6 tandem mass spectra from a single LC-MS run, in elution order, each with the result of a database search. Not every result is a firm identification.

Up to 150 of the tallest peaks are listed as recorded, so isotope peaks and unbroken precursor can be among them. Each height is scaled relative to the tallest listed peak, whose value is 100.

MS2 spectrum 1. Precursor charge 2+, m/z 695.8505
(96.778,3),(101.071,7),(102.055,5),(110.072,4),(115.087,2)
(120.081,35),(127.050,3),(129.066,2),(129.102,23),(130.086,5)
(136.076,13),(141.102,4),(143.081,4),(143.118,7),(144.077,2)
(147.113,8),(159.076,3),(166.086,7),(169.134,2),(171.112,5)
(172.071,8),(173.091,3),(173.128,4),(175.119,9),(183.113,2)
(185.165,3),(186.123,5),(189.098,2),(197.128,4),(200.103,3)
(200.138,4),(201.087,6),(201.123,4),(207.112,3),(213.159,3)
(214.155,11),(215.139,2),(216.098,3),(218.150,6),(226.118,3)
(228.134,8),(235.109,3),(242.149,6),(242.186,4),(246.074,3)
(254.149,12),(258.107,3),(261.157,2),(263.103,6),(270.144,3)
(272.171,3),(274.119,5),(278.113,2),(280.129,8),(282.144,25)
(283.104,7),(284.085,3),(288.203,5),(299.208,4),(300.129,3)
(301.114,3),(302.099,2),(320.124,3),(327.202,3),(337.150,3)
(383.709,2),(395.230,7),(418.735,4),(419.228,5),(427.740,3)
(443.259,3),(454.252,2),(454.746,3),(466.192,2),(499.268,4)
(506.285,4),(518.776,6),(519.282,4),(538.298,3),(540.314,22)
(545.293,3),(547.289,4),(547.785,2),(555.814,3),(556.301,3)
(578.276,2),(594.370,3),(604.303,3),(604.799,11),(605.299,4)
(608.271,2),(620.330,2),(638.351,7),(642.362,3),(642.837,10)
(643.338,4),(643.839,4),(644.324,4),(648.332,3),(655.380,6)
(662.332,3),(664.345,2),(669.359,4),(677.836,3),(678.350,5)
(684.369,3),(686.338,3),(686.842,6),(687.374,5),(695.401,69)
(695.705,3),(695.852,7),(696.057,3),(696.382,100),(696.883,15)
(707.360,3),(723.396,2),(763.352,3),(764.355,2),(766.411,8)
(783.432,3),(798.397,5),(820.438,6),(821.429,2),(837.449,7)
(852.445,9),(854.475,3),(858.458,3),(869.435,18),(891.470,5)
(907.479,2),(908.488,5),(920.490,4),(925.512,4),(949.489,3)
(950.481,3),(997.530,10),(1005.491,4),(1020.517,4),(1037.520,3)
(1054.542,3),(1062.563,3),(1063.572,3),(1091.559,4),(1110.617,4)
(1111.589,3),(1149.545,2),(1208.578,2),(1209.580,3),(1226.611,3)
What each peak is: 166.086 = y(1)+ +F; 280.129 = y(2)+ +N; 337.150 = y(3)+ +G; 466.192 = y(4)+ +E; 608.271 = y(6)+ +AA; 1020.517 = y(9)+ +K(+57.02)VQ; 1149.545 = y(10)+ +E; 242.149 = b(2)+ +QI; 556.301 = b(4)+ +EK(+57.02); 655.380 = b(5)+ +V; 783.432 = b(6)+ +Q; 854.475 = b(7)+ +A; 427.740 = b(7)++; 925.512 = b(8)+ +A; 1054.542 = b(9)+ +E; 1111.589 = b(10)+ +G; 263.103 = y(2)-NH3+; 320.124 = y(3)-NH3+; 538.298 = b(4)-H2O+; 638.351 = b(5)-NH3+; 766.411 = b(6)-NH3+; 383.709 = b(6)-NH3++; 837.449 = b(7)-NH3+; 418.735 = b(7)-H2O++; 419.228 = b(7)-NH3++; 908.488 = b(8)-NH3+; 454.252 = b(8)-H2O++; 454.746 = b(8)-NH3++; 1037.520 = b(9)-NH3+; 518.776 = b(9)-H2O++; 547.289 = b(10)-H2O++; 1208.578 = b(11)-NH3+; 604.303 = b(11)-H2O++; 604.799 = b(11)-NH3++; 101.071 = a(1)+; 214.155 = a(2)+; 686.842 = parent-H2O++; 695.852 = parent++; 258.107 = internal AEG; 283.104 = internal EGN-H2O; 301.114 = internal EGN; 102.055 = immonium E; 120.081 = immonium F; 519.282 = b(9)-H2O++ isotope; 605.299 = b(11)-NH3++ isotope; 1209.580 = b(11)-NH3+ isotope
Best candidate: QIEK(+57.02)VQAAEGNF
Estimated probability: 55%
Other candidates: (+57.02)-QIEKVQAAEGNF (confidence 15%); none of these (confidence 30%)
These differ only in where the modification sits.
Precursor neutral mass: 1389.686 Da

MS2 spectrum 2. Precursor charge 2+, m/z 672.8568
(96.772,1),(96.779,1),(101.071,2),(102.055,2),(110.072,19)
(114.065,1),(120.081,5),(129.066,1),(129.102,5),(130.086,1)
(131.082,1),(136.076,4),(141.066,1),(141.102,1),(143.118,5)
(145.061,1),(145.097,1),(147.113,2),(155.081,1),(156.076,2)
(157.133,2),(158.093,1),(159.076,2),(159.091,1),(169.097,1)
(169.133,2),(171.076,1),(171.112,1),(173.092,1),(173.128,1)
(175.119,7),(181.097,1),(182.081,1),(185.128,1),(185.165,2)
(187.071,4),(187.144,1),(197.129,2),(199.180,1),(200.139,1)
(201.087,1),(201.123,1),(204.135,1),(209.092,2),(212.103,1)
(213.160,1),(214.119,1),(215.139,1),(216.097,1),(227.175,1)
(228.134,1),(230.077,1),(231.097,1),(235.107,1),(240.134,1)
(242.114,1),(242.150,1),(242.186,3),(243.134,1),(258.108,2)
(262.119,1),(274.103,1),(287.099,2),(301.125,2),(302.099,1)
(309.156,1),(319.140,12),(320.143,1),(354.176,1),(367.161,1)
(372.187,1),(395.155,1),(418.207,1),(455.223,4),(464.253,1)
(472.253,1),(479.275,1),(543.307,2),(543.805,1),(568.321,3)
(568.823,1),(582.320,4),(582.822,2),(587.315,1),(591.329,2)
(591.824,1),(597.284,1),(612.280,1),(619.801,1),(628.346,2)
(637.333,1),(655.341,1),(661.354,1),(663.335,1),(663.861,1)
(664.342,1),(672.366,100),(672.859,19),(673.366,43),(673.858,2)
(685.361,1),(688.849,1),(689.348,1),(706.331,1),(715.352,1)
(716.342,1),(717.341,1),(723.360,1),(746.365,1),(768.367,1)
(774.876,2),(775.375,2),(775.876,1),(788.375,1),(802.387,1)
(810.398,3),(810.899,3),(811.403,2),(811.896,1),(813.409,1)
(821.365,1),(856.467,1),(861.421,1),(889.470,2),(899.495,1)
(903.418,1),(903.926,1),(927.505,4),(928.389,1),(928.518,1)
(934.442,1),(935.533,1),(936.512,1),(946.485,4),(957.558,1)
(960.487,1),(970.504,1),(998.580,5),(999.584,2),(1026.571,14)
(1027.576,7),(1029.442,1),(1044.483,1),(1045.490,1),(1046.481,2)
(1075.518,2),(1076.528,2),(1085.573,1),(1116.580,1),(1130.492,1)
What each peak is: 182.081 = y(1)+ +Y; 319.140 = y(2)+ +H; 418.207 = y(3)+ +V; 685.361 = y(6)+ +PVA; 970.504 = y(8)+ +ER; 262.119 = b(3)+ +GGF; 856.467 = b(8)+; 927.505 = b(9)+ +A; 464.253 = b(9)++; 1026.571 = b(10)+ +V; 582.320 = b(11)++ +H; 998.580 = a(10)+; 664.342 = parent-NH3++; 672.859 = parent++; 102.055 = immonium E; 110.072 = immonium H; 120.081 = immonium F; 136.076 = immonium Y; 320.143 = y(2)+ isotope; 582.822 = b(11)++ isotope; 999.584 = a(10)+ isotope; 1027.576 = b(10)+ isotope
Best candidate: GGFIERPVAVHY
Estimated probability: 99%
Molecular formula: C63H93N17O16
Share of listed intensity explained: 26%
Bond coverage: 7 of 11
Precursor neutral mass: 1343.699 Da
Order not fixed by the main ion series: G1-F3, E5-R6, P7-V8

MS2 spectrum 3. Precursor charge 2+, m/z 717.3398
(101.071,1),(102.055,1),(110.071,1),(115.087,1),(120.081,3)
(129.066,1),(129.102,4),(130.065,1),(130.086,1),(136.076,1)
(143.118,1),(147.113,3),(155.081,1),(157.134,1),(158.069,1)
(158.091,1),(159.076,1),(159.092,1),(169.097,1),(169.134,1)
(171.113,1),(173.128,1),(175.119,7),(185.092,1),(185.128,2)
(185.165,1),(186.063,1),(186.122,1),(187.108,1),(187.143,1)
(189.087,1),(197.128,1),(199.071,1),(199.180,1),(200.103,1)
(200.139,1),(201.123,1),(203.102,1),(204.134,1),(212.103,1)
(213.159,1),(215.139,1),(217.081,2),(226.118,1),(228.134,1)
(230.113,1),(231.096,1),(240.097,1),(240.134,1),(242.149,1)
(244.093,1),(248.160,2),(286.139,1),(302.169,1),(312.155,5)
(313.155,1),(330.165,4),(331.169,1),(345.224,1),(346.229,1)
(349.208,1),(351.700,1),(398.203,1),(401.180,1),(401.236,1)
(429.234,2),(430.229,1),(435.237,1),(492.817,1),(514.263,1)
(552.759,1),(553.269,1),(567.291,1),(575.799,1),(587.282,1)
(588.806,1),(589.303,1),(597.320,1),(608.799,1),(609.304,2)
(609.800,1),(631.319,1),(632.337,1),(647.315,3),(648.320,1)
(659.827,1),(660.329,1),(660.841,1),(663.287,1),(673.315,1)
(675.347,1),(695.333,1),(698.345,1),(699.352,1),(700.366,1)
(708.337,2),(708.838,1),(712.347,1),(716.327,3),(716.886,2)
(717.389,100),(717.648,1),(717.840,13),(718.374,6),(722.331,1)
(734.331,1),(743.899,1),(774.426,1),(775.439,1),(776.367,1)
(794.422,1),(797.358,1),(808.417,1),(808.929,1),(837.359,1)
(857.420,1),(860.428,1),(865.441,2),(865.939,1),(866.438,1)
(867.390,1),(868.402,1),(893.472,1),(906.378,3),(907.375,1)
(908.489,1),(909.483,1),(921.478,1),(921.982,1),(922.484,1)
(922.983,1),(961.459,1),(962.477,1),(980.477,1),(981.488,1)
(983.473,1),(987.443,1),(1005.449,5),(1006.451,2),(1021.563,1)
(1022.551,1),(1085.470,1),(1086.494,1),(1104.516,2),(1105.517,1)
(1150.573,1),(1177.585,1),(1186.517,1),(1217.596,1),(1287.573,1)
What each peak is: 147.113 = y(1)+ +K; 248.160 = y(2)+ +T; 349.208 = y(3)+ +T; 597.320 = y(5)+ +TF; 712.347 = y(6)+ +D; 906.378 = y(8)+ +GD(+21.98); 1005.449 = y(9)+ +V; 1104.516 = y(10)+ +V; 552.759 = y(10)++; 1217.596 = y(11)+ +L; 609.304 = y(11)++; 659.827 = y(12)++ +T; 217.081 = b(2)+ +DT; 330.165 = b(3)+ +L; 429.234 = b(4)+ +V; 722.331 = b(7)+ +VGD(+21.98); 837.359 = b(8)+ +D; 1085.470 = b(10)+ +TF; 1186.517 = b(11)+ +T; 1287.573 = b(12)+ +T; 129.102 = y(1)-H2O+; 130.086 = y(1)-NH3+; 987.443 = y(9)-H2O+; 199.071 = b(2)-H2O+; 312.155 = b(3)-H2O+; 189.087 = a(2)+; 302.169 = a(3)+; 401.236 = a(4)+; 708.337 = parent-H2O++; 185.092 = internal TT-H2O; 185.165 = internal LV-CO; 187.143 = internal TL-CO; 197.128 = internal TL-H2O; 203.102 = internal TT; 213.159 = internal LV; 215.139 = internal TL; 120.081 = immonium F; 313.155 = b(3)-H2O+ isotope; 331.169 = b(3)+ isotope; 609.800 = y(11)++ isotope; 660.329 = y(12)++ isotope; 708.838 = parent-H2O++ isotope; 907.375 = y(8)+ isotope; 1006.451 = y(9)+ isotope; 1105.517 = y(10)+ isotope
Best candidate: DTLVVGDDTFTTK, carrying a sodium ion in place of a proton (+21.982 Da) at an undetermined site
Estimated probability: 90%
Precursor neutral mass: 1432.665 Da

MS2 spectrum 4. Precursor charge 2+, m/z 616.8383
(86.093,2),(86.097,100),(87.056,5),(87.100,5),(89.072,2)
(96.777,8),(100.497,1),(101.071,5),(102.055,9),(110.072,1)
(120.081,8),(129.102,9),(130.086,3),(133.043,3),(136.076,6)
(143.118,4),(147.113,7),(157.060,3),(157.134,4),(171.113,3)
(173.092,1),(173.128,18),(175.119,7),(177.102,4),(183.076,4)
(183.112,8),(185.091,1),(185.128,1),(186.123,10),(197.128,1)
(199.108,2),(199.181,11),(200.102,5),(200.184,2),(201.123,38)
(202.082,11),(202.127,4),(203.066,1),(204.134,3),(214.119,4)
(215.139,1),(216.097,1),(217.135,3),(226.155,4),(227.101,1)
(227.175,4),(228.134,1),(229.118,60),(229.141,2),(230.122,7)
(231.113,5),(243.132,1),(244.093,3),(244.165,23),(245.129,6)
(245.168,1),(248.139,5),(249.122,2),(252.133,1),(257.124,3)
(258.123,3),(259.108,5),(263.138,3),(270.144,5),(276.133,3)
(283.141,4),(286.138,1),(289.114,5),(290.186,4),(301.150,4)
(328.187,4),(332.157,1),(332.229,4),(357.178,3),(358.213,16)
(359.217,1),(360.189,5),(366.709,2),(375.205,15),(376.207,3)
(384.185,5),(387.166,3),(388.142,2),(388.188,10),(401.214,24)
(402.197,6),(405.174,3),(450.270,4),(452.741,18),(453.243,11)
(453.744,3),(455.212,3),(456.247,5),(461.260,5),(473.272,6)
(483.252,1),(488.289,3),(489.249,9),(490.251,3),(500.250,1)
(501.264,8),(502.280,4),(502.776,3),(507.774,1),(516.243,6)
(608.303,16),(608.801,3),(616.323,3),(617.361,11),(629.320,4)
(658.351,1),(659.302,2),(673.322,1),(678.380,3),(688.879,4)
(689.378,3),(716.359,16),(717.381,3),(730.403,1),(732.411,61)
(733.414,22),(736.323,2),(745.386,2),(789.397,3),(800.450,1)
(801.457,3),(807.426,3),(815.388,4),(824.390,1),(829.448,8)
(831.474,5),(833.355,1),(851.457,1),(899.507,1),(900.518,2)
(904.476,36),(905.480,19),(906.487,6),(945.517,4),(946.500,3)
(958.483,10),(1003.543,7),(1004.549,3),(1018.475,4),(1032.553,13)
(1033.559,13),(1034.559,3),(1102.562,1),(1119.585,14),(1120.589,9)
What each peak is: 147.113 = y(1)+ +K; 450.270 = y(4)+ +FGV; 678.380 = y(6)+ +EV; 807.426 = y(7)+ +E; 904.476 = y(8)+ +P; 452.741 = y(8)++; 1003.543 = y(9)+ +V; 502.280 = y(9)++; 229.118 = b(2)+ +VE; 328.187 = b(3)+ +V; 129.102 = y(1)-H2O+; 130.086 = y(1)-NH3+; 201.123 = a(2)+; 455.212 = internal EVPE; 659.302 = internal PEEVFG; 102.055 = immonium E; 120.081 = immonium F; 202.127 = a(2)+ isotope; 230.122 = b(2)+ isotope; 453.243 = y(8)++ isotope; 453.744 = y(8)++ 2nd isotope; 905.480 = y(8)+ isotope; 906.487 = y(8)+ 2nd isotope; 1004.549 = y(9)+ isotope
Best candidate: VEVPEEVFGVK isolated at M+1
Estimated probability: 90%
Molecular formula: C57H90N12O18
Share of listed intensity explained: 26%
Bond coverage: 6 of 10
Precursor neutral mass: 1231.662 Da (M+1 peak)
Order not fixed by the main ion series: V1-E2, E6-V7, F8-V10

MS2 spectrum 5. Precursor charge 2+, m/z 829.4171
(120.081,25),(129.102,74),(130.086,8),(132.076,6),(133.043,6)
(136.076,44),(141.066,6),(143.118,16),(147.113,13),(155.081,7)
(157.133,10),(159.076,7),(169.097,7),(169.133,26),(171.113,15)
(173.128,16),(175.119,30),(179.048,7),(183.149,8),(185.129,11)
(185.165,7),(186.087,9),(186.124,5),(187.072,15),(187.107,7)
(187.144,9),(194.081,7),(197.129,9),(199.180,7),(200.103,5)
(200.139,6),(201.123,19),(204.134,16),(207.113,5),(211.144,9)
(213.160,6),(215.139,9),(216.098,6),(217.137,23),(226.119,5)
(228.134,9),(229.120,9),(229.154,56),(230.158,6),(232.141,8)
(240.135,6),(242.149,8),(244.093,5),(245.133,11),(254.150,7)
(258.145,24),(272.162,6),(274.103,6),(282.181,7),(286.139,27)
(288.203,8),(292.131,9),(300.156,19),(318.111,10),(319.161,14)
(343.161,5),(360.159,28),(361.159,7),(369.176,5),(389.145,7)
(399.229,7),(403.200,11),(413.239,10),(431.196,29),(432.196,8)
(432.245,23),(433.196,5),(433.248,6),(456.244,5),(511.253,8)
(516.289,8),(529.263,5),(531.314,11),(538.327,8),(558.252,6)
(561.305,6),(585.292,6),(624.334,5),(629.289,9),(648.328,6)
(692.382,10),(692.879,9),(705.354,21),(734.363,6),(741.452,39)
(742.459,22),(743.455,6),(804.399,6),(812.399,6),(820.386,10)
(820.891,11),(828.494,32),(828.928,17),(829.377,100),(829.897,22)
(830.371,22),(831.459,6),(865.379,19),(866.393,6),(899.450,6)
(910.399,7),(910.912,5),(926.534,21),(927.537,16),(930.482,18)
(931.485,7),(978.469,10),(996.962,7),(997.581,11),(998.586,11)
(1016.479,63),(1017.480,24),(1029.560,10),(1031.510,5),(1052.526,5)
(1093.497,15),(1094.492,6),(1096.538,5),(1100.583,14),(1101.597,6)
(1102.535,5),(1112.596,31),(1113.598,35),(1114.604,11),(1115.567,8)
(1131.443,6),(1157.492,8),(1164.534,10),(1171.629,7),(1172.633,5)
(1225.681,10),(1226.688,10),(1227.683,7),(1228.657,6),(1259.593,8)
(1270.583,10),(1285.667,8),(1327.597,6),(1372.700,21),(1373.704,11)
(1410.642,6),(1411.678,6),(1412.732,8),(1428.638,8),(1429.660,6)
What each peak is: 175.119 = y(1)+ +R; 288.203 = y(2)+ +L; 930.482 = y(7)+; 1029.560 = y(8)+ +V; 1100.583 = y(9)+ +A; 1228.657 = y(10)+ +Q; 1285.667 = y(11)+ +G; 1372.700 = y(12)+ +S; 286.139 = b(2)+ +(+57.02)-VE; 558.252 = b(5)+ +SGQ; 629.289 = b(6)+ +A; 129.102 = a(1)+; 258.145 = a(2)+; 931.485 = y(7)+ isotope; 1373.704 = y(12)+ isotope
Best candidate: (+57.02)-VESGQAVNDLNWLR
Estimated probability: 55%
Other candidates: VE(+57.02)SGQAVNDLNWLR (confidence 20%); none of these (confidence 25%)
These differ only in where the modification sits.
Precursor neutral mass: 1656.820 Da

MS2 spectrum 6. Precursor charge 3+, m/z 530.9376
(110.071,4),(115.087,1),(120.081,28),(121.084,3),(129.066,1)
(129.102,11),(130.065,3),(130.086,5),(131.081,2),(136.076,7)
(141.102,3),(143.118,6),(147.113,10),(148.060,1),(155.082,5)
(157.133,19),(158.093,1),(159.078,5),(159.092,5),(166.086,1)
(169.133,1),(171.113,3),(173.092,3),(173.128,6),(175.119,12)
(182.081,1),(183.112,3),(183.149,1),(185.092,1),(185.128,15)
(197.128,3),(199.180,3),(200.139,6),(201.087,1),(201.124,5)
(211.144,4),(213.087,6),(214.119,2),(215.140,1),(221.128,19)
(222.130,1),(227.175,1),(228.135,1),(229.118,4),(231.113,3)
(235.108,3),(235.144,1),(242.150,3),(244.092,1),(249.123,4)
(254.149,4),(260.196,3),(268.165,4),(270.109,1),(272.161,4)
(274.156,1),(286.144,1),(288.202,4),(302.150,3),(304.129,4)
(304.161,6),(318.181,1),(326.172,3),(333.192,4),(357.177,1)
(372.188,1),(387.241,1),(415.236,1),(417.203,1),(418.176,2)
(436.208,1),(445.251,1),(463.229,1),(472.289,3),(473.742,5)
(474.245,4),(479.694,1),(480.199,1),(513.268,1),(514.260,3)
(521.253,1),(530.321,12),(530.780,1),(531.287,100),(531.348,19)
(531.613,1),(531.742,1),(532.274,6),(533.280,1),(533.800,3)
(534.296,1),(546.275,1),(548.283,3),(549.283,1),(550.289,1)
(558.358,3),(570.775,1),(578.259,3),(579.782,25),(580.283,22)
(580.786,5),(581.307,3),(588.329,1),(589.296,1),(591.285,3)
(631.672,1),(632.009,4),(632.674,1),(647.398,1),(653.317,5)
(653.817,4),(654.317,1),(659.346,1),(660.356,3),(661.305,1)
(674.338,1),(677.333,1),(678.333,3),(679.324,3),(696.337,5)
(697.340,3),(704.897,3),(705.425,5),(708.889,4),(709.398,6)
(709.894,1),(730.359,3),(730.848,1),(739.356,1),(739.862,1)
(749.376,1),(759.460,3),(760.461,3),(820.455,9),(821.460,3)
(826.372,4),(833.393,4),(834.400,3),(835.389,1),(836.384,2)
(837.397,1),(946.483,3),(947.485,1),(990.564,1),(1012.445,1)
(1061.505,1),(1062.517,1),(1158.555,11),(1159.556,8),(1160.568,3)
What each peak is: 147.113 = y(1)+ +K; 333.192 = y(2)+ +W; 581.307 = y(4)+ +TF; 696.337 = y(5)+ +D; 833.393 = y(6)+ +H; 417.203 = y(6)++; 946.483 = y(7)+ +L; 473.742 = y(7)++; 1061.505 = y(8)+ +D; 1158.555 = y(9)+ +P; 579.782 = y(9)++; 653.317 = y(10)++ +F; 739.356 = y(12)++ +AT; 185.128 = b(2)+ +LA; 129.102 = y(1)-H2O+; 130.086 = y(1)-NH3+; 463.229 = y(3)-NH3+; 570.775 = y(9)-H2O++; 730.359 = y(12)-H2O++; 730.848 = y(12)-NH3++; 268.165 = b(3)-H2O+; 415.236 = b(4)-H2O+; 157.133 = a(2)+; 326.172 = internal PDL; 578.259 = internal PDLHD; 110.071 = immonium H; 120.081 = immonium F; 159.092 = immonium W; 121.084 = immonium F isotope; 474.245 = y(7)++ isotope; 580.283 = y(9)++ isotope; 580.786 = y(9)++ 2nd isotope; 653.817 = y(10)++ isotope; 654.317 = y(10)++ 2nd isotope; 697.340 = y(5)+ isotope; 739.862 = y(12)++ isotope; 834.400 = y(6)+ isotope; 947.485 = y(7)+ isotope; 1062.517 = y(8)+ isotope; 1159.556 = y(9)+ isotope; 1160.568 = y(9)+ 2nd isotope
Best candidate: LATFPDLHDTFWK
Estimated probability: 99%
Molecular formula: C77H107N17O20
Share of listed intensity explained: 37%
Bond coverage: 11 of 12
Precursor neutral mass: 1589.791 Da
Order not fixed by the main ion series: T10-F11

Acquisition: The sample: organism: Synechococcus; treatment: cyanophage infection. The protease here was trypsin. Spectra were recorded on Q Exactive using HCD fragmentation.